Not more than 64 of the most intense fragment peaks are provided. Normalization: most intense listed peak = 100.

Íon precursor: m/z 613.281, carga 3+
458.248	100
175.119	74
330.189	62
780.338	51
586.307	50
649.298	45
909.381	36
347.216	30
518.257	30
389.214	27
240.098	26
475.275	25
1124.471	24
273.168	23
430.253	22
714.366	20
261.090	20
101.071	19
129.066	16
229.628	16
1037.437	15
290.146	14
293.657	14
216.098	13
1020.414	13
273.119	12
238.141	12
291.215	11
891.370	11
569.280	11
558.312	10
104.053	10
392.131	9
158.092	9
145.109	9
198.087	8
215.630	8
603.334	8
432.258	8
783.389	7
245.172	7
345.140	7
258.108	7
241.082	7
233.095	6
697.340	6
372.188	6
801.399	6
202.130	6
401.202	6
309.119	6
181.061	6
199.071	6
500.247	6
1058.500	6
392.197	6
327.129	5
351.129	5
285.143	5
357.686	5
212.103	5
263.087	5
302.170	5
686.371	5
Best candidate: [+144.1021]-GAGQQQSQEMMEVDR (confidence 99%)
Bonds covered: 14 of 14
Neutral mass: 1836.821 Da
Labelled peaks:
y1 +R	175.119
y2 +D	290.146
y3 +V	389.214
y4 +E	518.257
y5 +M	649.298
y6 +M	780.338
y7 +E	909.381
y8 +Q	1037.437
y9 +S	1124.471
b1 +[+144.1021]-G	202.130
b2 +A	273.168
b3 +G	330.189
b4 +Q	458.248
b5 +Q	586.307
b6 +Q	714.366
b7 +S	801.399
b9 +QE	1058.500
y1-NH3	158.092
y2-NH3	273.119
y3-NH3	372.188
y4-H2O	500.247
y7-H2O	891.370
y8-NH3	1020.414
b5-NH3	569.280
b6-NH3	697.340
b7-H2O	783.389
a2	245.172
a4	430.253
a5	558.312
a6	686.371
internal AG	129.066
internal QS-H2O	198.087
internal QS	216.098
internal EM-CO	233.095
internal QE-H2O	240.098
internal QE	258.108
internal EM	261.090
internal MM	263.087
internal SQE-H2O	327.129
internal SQE	345.140
internal EMM	392.131
Q immonium	101.071
M immonium	104.053
whole tag	145.109

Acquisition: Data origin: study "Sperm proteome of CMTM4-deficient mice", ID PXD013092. Source organism: Mus musculus. The protease used was trypsin. Which instrument? Q Exactive.